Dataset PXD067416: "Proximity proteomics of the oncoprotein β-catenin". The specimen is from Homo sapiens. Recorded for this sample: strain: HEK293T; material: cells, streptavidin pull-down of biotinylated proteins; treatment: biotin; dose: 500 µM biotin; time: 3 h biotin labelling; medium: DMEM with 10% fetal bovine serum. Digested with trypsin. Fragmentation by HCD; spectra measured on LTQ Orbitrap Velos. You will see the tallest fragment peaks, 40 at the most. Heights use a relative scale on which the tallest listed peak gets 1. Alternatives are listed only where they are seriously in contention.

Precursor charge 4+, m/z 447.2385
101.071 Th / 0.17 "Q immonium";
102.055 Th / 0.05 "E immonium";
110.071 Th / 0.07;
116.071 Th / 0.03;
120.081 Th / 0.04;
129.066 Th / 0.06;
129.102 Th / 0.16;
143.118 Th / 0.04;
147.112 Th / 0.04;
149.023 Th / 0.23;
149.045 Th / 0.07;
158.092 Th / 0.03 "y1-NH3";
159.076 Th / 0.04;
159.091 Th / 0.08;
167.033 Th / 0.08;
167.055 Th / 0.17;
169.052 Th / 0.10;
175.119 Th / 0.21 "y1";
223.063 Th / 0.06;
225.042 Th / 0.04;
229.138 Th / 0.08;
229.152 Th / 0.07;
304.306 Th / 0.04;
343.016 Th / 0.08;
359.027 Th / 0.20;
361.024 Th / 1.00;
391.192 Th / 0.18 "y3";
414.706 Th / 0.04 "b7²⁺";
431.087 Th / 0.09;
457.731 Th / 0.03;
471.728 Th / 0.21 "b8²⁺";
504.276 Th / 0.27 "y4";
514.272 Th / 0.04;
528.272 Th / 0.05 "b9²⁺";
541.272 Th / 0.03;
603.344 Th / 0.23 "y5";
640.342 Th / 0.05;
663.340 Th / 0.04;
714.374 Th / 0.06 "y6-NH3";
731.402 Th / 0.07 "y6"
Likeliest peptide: RRANENSNIQVLSER, confident, 99%
Monoisotopic mass: 1784.9242 Da
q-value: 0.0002
Species: Homo sapiens
Observed mass: 1784.925 Da
Residues the ladder does not order: R1-S7, S13-E14